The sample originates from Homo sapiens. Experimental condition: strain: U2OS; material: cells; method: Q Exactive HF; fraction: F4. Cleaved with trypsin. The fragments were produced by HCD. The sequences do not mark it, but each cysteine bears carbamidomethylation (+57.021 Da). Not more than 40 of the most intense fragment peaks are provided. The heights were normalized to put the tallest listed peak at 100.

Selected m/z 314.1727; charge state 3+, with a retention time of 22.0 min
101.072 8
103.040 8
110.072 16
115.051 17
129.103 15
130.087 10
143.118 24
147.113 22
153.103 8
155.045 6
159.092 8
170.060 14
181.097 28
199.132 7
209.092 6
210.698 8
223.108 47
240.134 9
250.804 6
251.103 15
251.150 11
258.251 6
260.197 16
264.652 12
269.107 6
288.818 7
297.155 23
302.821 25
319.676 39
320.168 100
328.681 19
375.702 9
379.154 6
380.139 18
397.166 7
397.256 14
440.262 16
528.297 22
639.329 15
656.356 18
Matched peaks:
147.113: y1 +K
260.197: y2 +I
397.256: y3 +H
199.132: y3^2
528.297: y4 +M
264.652: y4^2
656.356: y5 +Q
328.681: y5^2
129.103: y1-H2O
130.087: y1-NH3
639.329: y5-NH3
320.168: y5-NH3^2
155.045: b2-NH3
251.150: int. HI
269.107: int. MH
397.166: int. QMH
101.072: immonium Q
110.072: immonium H
Assignment: NGLQMHIK
Probability: 99%
Modified residues: none; Formula: C40H69N13O11S; Backbone bonds with an ion: 5 of 7; From protein: Zinc finger and BTB domain-containing protein 48 (ZBTB48, P10074); Location: 449-456; Organism: Homo sapiens; Precursor neutral mass: 939.496 Da; Order taken from the database: N1-L3